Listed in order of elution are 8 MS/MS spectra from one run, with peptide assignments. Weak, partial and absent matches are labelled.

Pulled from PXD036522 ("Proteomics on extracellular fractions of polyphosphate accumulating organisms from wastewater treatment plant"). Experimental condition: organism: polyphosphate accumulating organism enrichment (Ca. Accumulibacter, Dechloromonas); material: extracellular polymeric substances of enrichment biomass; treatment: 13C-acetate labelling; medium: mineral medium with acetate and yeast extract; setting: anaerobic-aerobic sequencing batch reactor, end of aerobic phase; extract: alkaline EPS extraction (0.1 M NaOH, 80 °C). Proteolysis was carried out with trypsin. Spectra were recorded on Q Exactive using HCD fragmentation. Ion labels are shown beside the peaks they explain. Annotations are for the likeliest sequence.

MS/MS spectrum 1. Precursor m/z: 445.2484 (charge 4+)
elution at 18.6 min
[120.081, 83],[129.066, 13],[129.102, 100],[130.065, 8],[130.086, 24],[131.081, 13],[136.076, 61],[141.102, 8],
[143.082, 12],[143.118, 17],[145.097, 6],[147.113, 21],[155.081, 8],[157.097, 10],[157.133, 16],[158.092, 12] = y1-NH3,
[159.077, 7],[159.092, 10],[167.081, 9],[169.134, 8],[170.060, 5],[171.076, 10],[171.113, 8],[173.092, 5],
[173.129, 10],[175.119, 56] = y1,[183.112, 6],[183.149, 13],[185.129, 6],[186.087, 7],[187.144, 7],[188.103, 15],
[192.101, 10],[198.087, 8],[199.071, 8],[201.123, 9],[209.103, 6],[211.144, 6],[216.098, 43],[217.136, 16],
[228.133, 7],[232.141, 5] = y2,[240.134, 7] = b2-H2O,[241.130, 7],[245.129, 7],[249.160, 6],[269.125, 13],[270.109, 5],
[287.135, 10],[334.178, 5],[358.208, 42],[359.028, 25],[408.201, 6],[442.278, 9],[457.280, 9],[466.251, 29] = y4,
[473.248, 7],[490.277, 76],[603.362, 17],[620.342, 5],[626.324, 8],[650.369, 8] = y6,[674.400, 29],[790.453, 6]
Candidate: EKLGSTGLGQGVAIPHGR selected as M+1
Certainty: 35%

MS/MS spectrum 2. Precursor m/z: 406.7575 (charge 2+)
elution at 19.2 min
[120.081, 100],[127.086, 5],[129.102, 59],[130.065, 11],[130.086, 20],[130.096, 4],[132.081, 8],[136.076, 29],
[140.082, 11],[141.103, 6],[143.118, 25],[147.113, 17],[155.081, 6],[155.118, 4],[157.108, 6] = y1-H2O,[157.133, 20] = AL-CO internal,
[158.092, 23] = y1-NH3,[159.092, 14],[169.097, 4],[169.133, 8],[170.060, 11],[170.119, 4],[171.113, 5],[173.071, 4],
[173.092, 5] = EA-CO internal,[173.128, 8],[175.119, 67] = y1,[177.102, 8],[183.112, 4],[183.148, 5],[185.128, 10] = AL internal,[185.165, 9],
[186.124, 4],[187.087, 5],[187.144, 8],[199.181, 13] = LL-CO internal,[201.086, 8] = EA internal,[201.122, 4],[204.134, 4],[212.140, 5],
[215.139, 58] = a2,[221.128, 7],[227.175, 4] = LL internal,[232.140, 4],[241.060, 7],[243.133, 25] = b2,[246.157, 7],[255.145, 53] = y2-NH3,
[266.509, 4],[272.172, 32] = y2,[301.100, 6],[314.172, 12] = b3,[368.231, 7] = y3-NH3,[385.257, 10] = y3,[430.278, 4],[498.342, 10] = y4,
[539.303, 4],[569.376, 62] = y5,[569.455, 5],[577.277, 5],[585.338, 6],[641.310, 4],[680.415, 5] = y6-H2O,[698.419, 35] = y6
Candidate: IEALLPR selected as M+1
Certainty: 99%
Monoisotopic mass: 810.4963 Da
Bonds covered: 6 of 6

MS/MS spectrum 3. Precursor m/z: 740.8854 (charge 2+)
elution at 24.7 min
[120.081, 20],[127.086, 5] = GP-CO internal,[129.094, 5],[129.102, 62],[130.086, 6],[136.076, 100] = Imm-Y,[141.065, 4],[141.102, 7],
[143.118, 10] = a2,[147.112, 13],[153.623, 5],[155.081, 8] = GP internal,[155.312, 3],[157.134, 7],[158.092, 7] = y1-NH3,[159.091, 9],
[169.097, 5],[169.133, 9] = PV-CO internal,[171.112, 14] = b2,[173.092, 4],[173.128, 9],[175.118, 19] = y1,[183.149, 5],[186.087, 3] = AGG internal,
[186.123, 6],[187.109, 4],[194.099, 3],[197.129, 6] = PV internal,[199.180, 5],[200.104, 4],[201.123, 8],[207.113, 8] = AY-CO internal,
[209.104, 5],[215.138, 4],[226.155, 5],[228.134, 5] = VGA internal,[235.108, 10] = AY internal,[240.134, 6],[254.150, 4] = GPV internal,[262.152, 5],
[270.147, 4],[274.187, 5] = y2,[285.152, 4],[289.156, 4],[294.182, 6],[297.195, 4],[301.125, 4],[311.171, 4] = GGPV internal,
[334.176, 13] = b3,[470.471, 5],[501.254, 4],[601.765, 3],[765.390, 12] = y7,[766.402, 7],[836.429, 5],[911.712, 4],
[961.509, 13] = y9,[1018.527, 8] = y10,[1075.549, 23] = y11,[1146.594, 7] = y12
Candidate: VAYAGGPVGAYAEVR selected as M+1
Certainty: 99%
Monoisotopic mass: 1478.7518 Da
Bonds covered: 8 of 14

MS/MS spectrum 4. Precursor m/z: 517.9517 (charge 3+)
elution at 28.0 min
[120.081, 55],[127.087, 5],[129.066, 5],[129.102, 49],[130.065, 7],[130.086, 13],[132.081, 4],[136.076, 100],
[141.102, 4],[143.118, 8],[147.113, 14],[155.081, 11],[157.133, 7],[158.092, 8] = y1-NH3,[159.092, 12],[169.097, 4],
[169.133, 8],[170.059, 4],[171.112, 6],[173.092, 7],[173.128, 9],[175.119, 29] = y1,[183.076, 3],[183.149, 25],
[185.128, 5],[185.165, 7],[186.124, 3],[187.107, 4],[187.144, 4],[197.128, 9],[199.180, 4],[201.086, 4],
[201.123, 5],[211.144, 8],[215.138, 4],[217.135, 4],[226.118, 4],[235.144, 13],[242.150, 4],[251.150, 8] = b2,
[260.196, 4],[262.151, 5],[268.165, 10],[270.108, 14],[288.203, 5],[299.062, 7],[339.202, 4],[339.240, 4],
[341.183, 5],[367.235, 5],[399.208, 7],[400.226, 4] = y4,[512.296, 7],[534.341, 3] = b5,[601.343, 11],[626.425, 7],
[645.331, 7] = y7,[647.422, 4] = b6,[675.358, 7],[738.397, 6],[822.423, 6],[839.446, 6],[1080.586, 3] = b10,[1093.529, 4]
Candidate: LHILGLMQSSAAGPR selected as M+1
Certainty: 50%

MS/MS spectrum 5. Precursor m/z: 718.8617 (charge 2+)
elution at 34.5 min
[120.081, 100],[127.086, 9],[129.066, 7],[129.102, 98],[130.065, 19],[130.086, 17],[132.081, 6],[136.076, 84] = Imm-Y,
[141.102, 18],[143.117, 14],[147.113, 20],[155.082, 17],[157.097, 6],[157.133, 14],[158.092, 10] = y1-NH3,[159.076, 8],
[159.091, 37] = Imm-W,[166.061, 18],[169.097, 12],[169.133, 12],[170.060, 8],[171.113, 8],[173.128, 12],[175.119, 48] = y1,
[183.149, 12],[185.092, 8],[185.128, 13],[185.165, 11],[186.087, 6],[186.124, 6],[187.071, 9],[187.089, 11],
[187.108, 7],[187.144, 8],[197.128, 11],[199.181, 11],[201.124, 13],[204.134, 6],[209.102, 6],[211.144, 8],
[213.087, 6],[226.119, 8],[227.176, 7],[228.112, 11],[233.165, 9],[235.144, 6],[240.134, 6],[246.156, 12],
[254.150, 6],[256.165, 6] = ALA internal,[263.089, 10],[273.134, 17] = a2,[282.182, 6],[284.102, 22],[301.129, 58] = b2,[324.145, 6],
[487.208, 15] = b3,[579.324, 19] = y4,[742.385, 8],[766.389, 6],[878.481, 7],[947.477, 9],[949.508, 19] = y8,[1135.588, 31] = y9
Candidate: YHWALADYLQR selected as M+1
Certainty: 99%
Monoisotopic mass: 1434.7044 Da
Bonds covered: 4 of 10

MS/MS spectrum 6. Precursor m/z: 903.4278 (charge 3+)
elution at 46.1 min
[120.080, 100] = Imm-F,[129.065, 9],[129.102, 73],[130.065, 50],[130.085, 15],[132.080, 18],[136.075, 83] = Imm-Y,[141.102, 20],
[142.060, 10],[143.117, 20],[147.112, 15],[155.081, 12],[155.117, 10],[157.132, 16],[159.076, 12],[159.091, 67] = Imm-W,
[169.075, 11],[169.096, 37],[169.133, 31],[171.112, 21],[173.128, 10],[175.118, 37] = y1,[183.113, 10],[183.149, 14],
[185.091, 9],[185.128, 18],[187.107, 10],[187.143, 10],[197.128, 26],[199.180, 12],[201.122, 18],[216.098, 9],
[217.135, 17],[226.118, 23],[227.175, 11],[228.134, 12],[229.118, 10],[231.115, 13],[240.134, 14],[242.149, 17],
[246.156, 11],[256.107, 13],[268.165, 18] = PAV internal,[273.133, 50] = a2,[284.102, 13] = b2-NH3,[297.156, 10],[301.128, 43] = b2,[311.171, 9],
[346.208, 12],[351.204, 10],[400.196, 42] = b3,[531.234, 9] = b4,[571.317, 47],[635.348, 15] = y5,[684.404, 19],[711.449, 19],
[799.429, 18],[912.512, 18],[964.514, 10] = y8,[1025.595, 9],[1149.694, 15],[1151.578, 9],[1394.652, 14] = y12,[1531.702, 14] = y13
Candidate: NWVMIPAVTYHEDADITDLEAFR selected as M+2
Certainty: 85%
Monoisotopic mass: 2705.2796 Da
Bonds covered: 8 of 22

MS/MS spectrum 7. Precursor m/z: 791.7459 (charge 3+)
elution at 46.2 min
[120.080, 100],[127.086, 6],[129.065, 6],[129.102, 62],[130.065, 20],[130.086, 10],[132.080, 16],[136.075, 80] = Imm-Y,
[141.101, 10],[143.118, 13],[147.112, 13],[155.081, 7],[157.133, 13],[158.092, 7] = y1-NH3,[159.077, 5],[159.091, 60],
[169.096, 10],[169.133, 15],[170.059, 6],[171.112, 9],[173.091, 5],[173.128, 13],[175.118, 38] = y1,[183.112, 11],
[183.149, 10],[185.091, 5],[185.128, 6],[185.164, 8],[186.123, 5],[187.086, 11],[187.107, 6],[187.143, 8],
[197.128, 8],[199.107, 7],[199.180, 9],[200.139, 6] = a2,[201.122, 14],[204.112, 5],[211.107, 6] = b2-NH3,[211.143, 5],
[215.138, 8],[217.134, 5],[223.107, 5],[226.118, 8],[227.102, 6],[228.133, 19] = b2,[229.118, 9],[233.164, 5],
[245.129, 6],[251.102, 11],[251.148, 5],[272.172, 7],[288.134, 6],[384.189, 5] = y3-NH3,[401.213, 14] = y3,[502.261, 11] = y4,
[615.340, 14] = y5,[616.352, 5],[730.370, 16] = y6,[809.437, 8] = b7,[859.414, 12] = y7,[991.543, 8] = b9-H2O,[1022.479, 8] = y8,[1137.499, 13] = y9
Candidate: LNVMTHLLSLIDYEDLTPER selected as M+1
Certainty: 99%
Monoisotopic mass: 2371.2093 Da
Bonds covered: 10 of 19

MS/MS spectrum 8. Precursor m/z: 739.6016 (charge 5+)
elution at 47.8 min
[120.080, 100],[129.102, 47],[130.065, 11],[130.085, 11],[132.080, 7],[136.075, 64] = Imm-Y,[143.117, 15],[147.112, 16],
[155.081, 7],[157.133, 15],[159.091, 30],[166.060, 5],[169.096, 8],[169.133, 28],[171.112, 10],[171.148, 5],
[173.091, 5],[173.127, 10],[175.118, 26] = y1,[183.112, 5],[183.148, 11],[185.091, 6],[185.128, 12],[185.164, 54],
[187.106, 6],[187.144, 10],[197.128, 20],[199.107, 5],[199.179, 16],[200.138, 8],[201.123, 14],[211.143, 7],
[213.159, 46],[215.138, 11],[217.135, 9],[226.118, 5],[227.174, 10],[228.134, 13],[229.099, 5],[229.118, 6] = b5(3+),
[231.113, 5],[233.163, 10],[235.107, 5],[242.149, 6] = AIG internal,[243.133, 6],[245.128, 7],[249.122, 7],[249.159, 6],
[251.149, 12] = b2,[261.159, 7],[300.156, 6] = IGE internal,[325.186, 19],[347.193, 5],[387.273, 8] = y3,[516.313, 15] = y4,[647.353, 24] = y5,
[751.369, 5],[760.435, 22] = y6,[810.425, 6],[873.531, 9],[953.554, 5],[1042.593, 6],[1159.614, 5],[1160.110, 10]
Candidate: IHYDRPYAIGEEGYPGLVVHGPLTAILLMELVR selected as M+2
Certainty: 90%
Monoisotopic mass: 3690.9596 Da
Bonds covered: 7 of 32